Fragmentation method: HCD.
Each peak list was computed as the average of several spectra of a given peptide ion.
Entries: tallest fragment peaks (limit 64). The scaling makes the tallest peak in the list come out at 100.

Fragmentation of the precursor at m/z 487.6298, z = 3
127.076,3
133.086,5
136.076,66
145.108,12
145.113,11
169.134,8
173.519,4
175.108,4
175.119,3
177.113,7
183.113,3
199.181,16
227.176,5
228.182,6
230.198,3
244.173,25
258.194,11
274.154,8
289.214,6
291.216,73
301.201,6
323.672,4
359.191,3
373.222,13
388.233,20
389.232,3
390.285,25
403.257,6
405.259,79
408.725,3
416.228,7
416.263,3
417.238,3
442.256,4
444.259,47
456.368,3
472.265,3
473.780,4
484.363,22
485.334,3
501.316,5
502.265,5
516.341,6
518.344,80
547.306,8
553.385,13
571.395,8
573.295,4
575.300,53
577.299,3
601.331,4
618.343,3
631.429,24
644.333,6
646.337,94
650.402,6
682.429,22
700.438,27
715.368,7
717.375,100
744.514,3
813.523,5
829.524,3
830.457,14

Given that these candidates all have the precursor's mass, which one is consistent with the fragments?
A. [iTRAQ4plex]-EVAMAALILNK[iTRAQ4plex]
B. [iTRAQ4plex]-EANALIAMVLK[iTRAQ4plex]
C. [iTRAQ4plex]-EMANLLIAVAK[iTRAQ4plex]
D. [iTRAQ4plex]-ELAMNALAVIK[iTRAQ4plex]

The answer is [iTRAQ4plex]-EVAMAALILNK[iTRAQ4plex], option A. Matched ions (b and y): 12 for A, 2 for B, 2 for C and 2 for D.

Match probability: 0.99
Peaks accounted for: {"717.375": "b6", "646.337": "b5", "518.344": "y3", "405.259": "y2", "291.216": "y1", "575.300": "b4", "444.259": "b3", "631.429": "y4", "388.233": "y2-NH3", "199.181": "internal-LI-CO", "830.457": "b7", "373.222": "b2", "145.108": "intact tag", "547.306": "a4", "274.154": "b1", "227.176": "internal-LI", "501.316": "y3-NH3", "618.343": "a5", "744.514": "y5", "389.232": "y2-NH3 M+1", "416.263": "a3"}